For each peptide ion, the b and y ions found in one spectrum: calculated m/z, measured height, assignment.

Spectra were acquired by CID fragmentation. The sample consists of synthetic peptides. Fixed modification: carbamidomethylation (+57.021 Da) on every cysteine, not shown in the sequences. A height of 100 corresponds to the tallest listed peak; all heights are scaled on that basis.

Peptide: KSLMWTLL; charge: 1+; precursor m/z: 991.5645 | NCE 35
329.218, 1 (b3) / 346.234, 1 (y3) /
460.259, 4 (b4) / 532.313, 3 (y4) /
646.338, 16 (b5) / 663.353, 1 (y5) /
747.386, 24 (b6) / 776.438, 1 (y6) /
860.470, 100 (b7) / 863.470, 1 (y7)

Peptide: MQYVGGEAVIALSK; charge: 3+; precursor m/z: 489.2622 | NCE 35
147.113, 1 (y1) / 174.118, 1 (y3^2+) /
234.145, 3 (y2) / 260.106, 9 (b2) /
266.179, 11 (y5^2+) / 315.713, 13 (y6^2+) /
347.229, 18 (y3) / 351.231, 16 (y7^2+) /
415.753, 5 (y8^2+) / 418.266, 86 (y4) /
423.170, 7 (b3) / 444.263, 8 (y9^2+) /
472.774, 13 (y10^2+) / 522.238, 12 (b4) /
522.308, 12 (y11^2+) / 531.350, 100 (y5) /
579.260, 12 (b5) / 603.840, 24 (y12^2+) /
630.419, 39 (y6) / 636.281, 7 (b6) /
667.869, 29 (y13^2+) / 701.456, 16 (y7) /
765.324, 34 (b7) / 830.498, 2 (y8) /
836.361, 50 (b8) / 887.520, 1 (y9) /
935.429, 21 (b9) / 944.541, 1 (y10) /
1043.609, 1 (y11) / 1048.513, 1 (b10) /
1119.550, 1 (b11)

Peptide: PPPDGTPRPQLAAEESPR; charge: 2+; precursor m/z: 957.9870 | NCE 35
272.172, 1 (y2) / 359.204, 6 (y3) /
407.193, 2 (b4) / 458.238, 1 (b9^2+) /
464.214, 1 (b5) / 488.246, 7 (y4) /
522.267, 1 (b10^2+) / 549.283, 1 (y10^2+) /
565.262, 1 (b6) / 578.809, 1 (b11^2+) /
617.289, 2 (y5) / 627.333, 1 (y11^2+) /
662.314, 1 (b7) / 675.860, 2 (y12^2+) /
688.326, 1 (y6) / 714.367, 1 (b14^2+) /
726.384, 1 (y13^2+) / 754.894, 100 (y14^2+) /
759.363, 2 (y7) / 778.889, 2 (b15^2+) /
812.408, 3 (y15^2+) / 818.416, 2 (b8) /
822.405, 1 (b16^2+) / 860.934, 13 (y16^2+) /
870.931, 2 (b17^2+) / 872.447, 1 (y8) /
909.461, 7 (y17^2+) / 915.468, 2 (b9) /
1000.506, 1 (y9) / 1043.527, 1 (b10) /
1097.559, 7 (y10) / 1156.611, 1 (b11) /
1227.648, 1 (b12) / 1253.660, 1 (y11) /
1298.685, 1 (b13) / 1350.712, 1 (y12) /
1427.728, 5 (b14) / 1451.760, 1 (y13) /
1508.782, 1 (y14) / 1556.770, 5 (b15) /
1623.808, 1 (y15) / 1643.802, 1 (b16) /
1720.861, 1 (y16) / 1740.855, 1 (b17)

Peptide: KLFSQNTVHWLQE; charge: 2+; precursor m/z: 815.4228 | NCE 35
242.186, 3 (b2) / 276.119, 7 (y2) /
389.203, 9 (y3) / 389.255, 9 (b3) /
406.208, 1 (y6^2+) / 410.222, 1 (b7^2+) /
476.287, 2 (b4) / 528.285, 12 (b9^2+) /
575.282, 13 (y4) / 604.345, 5 (b5) /
621.299, 34 (y10^2+) / 621.325, 34 (b10^2+) /
677.867, 52 (b11^2+) / 712.341, 48 (y5) /
718.388, 5 (b6) / 741.896, 100 (b12^2+) /
751.375, 8 (y12^2+) / 819.436, 1 (b7) /
912.457, 6 (y7) / 918.504, 41 (b8) /
1026.500, 8 (y8) / 1055.563, 51 (b9) /
1154.559, 2 (y9) / 1241.591, 43 (y10) /
1241.643, 43 (b10) / 1354.727, 47 (b11) /
1388.659, 9 (y11) / 1482.785, 1 (b12) /
1501.743, 5 (y12)

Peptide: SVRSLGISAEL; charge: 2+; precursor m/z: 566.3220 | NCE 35
187.108, 1 (b2) / 261.145, 8 (y2) /
272.166, 1 (b5^2+) / 300.677, 1 (b6^2+) /
332.182, 3 (y3) / 343.209, 4 (b3) /
357.219, 1 (b7^2+) / 419.214, 26 (y4) /
430.241, 2 (b4) / 436.253, 9 (b9^2+) /
473.272, 1 (y9^2+) / 500.775, 100 (b10^2+) /
532.298, 2 (y5) / 543.325, 14 (b5) /
589.319, 4 (y6) / 600.346, 3 (b6) /
702.403, 1 (y7) / 713.430, 72 (b7) /
789.435, 3 (y8) / 800.462, 12 (b8) /
871.500, 28 (b9) / 945.536, 4 (y9) /
1000.542, 9 (b10) / 1044.605, 1 (y10)

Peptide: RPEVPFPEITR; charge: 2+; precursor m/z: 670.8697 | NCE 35
254.161, 29 (b2) / 276.167, 4 (y2) /
290.166, 1 (b5^2+) / 308.177, 1 (y5^2+) /
381.711, 1 (y6^2+) / 383.204, 40 (b3) /
389.251, 65 (y3) / 412.227, 2 (b7^2+) /
430.237, 4 (y7^2+) / 476.748, 4 (b8^2+) /
482.272, 28 (b4) / 518.293, 2 (y4) /
533.290, 3 (b9^2+) / 544.293, 2 (y9^2+) /
579.325, 4 (b5) / 583.814, 6 (b10^2+) /
592.819, 6 (y10^2+) / 615.346, 15 (y5) /
726.393, 52 (b6) / 762.414, 5 (y6) /
823.446, 3 (b7) / 859.467, 83 (y7) /
952.489, 100 (b8) / 958.536, 84 (y8) /
1065.573, 20 (b9) / 1087.578, 46 (y9) /
1166.620, 29 (b10) / 1184.631, 88 (y10)

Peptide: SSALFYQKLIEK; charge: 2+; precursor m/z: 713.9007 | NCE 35
246.108, 12 (b3) / 276.155, 14 (y2) /
359.193, 11 (b4) / 389.239, 16 (y3) /
461.274, 8 (y7^2+) / 463.243, 1 (b8^2+) /
502.324, 27 (y4) / 506.261, 12 (b5) /
519.785, 1 (b9^2+) / 534.808, 24 (y8^2+) /
576.327, 1 (b10^2+) / 591.350, 39 (y9^2+) /
626.869, 46 (y10^2+) / 630.419, 22 (y5) /
669.324, 6 (b6) / 670.385, 12 (y11^2+) /
758.477, 27 (y6) / 797.383, 7 (b7) /
921.540, 100 (y7) / 925.478, 8 (b8) /
1038.562, 29 (b9) / 1068.609, 86 (y8) /
1151.646, 40 (b10) / 1181.693, 11 (y9) /
1252.730, 4 (y10) / 1280.688, 21 (b11) /
1339.762, 1 (y11)

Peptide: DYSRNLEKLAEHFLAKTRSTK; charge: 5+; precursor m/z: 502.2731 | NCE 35
147.113, 1 (y1) / 164.436, 1 (y4^3+) /
168.100, 1 (y3^2+) / 198.119, 1 (y5^3+) /
246.150, 1 (y4^2+) / 248.160, 1 (y2) /
264.496, 1 (y7^3+) / 279.098, 4 (b2) /
296.674, 2 (y5^2+) / 302.191, 2 (y8^3+) /
318.640, 1 (b5^2+) / 335.193, 1 (y3) /
336.170, 1 (b8^3+) / 351.213, 14 (y9^3+) /
366.130, 2 (b3) / 375.182, 5 (b6^2+) /
396.240, 22 (y7^2+) / 396.900, 22 (y10^3+) /
397.544, 10 (b10^3+) / 439.914, 7 (y11^3+) /
452.782, 45 (y8^2+) / 463.593, 10 (y12^3+) /
486.244, 39 (b12^3+) / 491.294, 17 (y4) /
522.231, 4 (b4) / 526.317, 36 (y9^2+) /
535.267, 8 (b13^3+) / 543.986, 14 (y14^3+) /
560.293, 7 (b9^2+) / 587.000, 11 (y15^3+) /
592.341, 30 (y5) / 594.846, 6 (y10^2+) /
595.812, 100 (b10^2+) / 624.695, 6 (y16^3+) /
636.274, 18 (b5) / 639.339, 8 (b16^3+) /
659.367, 10 (y11^2+) / 660.333, 11 (b11^2+) /
694.886, 21 (y12^2+) / 714.743, 4 (y18^3+) /
720.436, 12 (y6) / 725.055, 3 (b18^3+) /
728.863, 52 (b12^2+) / 743.754, 3 (y19^3+) /
749.358, 6 (b6) / 751.428, 14 (y13^2+) /
787.749, 1 (b20^3+) / 791.473, 7 (y7) /
798.108, 1 (y20^3+) / 802.397, 3 (b13^2+) /
815.475, 2 (y14^2+) / 878.400, 10 (b7) /
879.997, 2 (y15^2+) / 894.457, 1 (b15^2+) /
904.557, 2 (y8) / 936.539, 1 (y16^2+) /
958.505, 1 (b16^2+) / 993.560, 1 (y17^2+) /
1006.495, 1 (b8) / 1009.029, 1 (b17^2+) /
1051.626, 1 (y9) / 1119.579, 1 (b9) /
1130.595, 1 (b19^2+) / 1188.685, 1 (y10) /
1319.659, 1 (b11) / 1456.718, 1 (b12)

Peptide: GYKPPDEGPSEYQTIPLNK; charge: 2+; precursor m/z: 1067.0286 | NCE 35
349.187, 1 (b3) / 374.240, 1 (y3) /
446.240, 3 (b4) / 471.222, 100 (b9^2+) /
471.293, 100 (y4) / 543.293, 1 (b5) /
553.298, 1 (y9^2+) / 579.259, 1 (b11^2+) /
584.377, 5 (y5) / 645.340, 1 (y11^2+) /
658.320, 14 (b6) / 660.791, 1 (b12^2+) /
685.424, 5 (y6) / 724.820, 1 (b13^2+) /
775.344, 1 (b14^2+) / 787.362, 12 (b7) /
795.886, 1 (y14^2+) / 813.483, 3 (y7) /
831.886, 1 (b15^2+) / 844.384, 6 (b8) /
844.412, 6 (y15^2+) / 941.436, 1 (b9) /
956.986, 15 (y17^2+) / 976.546, 9 (y8) /
993.976, 1 (b18^2+) / 1028.468, 1 (b10) /
1038.518, 1 (y18^2+) / 1105.589, 1 (y9) /
1157.511, 6 (b11) / 1192.621, 1 (y10) /
1289.674, 7 (y11) / 1320.574, 4 (b12) /
1346.695, 27 (y12) / 1448.633, 5 (b13) /
1475.738, 23 (y13) / 1549.681, 4 (b14) /
1590.765, 3 (y14) / 1662.765, 93 (b15) /
1687.817, 7 (y15) / 1759.817, 1 (b16) /
1784.870, 30 (y16) / 1872.901, 3 (b17) /
1912.965, 1 (y17) / 1986.944, 1 (b18)

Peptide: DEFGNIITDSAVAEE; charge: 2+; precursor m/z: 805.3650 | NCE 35
245.077, 10 (b2) / 277.103, 19 (y2) /
348.140, 39 (y3) / 392.145, 10 (b3) /
447.209, 15 (y4) / 449.167, 3 (b4) /
518.246, 14 (y5) / 563.210, 17 (b5) /
605.278, 17 (y6) / 676.294, 90 (b6) /
720.305, 30 (y7) / 789.378, 76 (b7) /
821.352, 72 (y8) / 890.425, 23 (b8) /
934.436, 81 (y9) / 1005.452, 27 (b9) /
1047.520, 14 (y10) / 1092.484, 22 (b10) /
1161.563, 4 (y11) / 1163.521, 30 (b11) /
1218.585, 6 (y12) / 1262.590, 100 (b12) /
1333.627, 47 (b13) / 1365.653, 6 (y13) /
1462.670, 14 (b14)